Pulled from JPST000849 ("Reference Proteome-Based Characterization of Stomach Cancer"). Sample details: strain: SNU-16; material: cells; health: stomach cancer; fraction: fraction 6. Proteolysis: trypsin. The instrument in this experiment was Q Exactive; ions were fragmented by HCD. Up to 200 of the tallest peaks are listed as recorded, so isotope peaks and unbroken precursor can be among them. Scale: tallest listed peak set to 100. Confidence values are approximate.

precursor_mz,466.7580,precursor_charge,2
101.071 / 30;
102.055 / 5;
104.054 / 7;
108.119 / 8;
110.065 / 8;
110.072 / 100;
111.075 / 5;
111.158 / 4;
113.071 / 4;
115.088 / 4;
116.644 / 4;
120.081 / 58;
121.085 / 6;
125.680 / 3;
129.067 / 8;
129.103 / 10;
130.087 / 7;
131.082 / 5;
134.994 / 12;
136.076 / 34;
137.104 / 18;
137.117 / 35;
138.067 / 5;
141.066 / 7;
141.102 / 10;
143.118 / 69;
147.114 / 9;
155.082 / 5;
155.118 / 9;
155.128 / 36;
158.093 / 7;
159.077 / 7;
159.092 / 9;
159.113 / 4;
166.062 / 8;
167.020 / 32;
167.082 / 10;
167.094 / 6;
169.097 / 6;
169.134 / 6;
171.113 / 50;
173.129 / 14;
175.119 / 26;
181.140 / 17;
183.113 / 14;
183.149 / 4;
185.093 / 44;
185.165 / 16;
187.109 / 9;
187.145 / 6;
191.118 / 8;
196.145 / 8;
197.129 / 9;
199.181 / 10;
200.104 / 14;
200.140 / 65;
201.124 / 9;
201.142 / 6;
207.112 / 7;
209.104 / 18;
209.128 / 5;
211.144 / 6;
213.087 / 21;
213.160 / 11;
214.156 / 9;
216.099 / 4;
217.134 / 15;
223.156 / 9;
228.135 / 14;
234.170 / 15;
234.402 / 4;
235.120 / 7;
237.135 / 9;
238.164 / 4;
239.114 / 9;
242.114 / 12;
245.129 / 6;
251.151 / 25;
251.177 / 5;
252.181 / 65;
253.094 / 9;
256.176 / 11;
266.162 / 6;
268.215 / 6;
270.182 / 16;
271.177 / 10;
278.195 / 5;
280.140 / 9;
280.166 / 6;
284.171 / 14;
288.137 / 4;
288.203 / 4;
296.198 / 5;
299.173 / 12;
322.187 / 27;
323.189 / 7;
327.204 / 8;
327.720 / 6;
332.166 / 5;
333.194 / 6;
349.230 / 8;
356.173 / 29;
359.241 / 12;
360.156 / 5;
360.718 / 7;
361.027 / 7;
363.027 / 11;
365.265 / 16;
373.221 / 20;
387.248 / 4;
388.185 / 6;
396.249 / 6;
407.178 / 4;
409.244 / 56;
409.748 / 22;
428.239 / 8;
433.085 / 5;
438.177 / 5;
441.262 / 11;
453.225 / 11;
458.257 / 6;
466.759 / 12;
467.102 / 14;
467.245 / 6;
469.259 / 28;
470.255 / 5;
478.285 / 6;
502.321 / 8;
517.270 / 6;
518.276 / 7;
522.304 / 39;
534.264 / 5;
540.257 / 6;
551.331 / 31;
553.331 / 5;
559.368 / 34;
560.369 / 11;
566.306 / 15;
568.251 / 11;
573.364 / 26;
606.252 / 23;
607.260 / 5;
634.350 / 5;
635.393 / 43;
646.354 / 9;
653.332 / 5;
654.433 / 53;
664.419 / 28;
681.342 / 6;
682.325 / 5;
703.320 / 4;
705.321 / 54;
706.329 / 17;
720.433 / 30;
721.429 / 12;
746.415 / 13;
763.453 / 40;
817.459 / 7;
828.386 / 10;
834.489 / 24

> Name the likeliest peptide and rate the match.
DPFAHLPK(+8)
Est. probability: 99%

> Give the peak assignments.
Imm-H (110.072), Imm-H isotope (111.075), Imm-F (120.081), Imm-F isotope (121.085), y1-H2O (137.117), y1 (155.128), a2 (185.093), b2 (213.087), y2-H2O (234.170), y2 (252.181), AHL internal (322.187), AHL internal isotope (323.189), a3 (332.166), FAH internal (356.173), b3 (360.156), y6^2+ (360.718), y3 (365.265), y7^2+ (409.244), y7^2+ isotope (409.748), PFAH internal (453.225), prec^2+ (466.759), FAHL internal (469.259), y4 (502.321), a5 (540.257), PFAHL internal (566.306), b5 (568.251), y5 (573.364), b6 (681.342), y6 (720.433)

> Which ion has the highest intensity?
Ion: Imm-H. m/z: 110.072. Corresponds to the immonium ion of histidine.